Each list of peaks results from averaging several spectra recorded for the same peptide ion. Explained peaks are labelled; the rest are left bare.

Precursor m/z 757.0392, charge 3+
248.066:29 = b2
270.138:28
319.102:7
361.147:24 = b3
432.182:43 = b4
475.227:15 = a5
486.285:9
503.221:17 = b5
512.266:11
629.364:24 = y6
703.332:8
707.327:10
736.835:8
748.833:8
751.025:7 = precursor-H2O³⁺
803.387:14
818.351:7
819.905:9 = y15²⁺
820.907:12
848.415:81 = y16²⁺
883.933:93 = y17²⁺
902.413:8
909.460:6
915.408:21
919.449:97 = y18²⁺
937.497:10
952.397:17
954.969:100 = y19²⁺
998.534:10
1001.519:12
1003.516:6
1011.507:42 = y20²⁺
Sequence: SC[Carbamidomethyl]LAAAGGFNYDTALQGATRPK 90%
Molecular formula: C97H153N29O32S
Calculated monoisotopic mass: 2268.0957 Da
Share of listed intensity explained: 73%

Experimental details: The specimen is from Zea mays. The experiment used CID for fragmentation.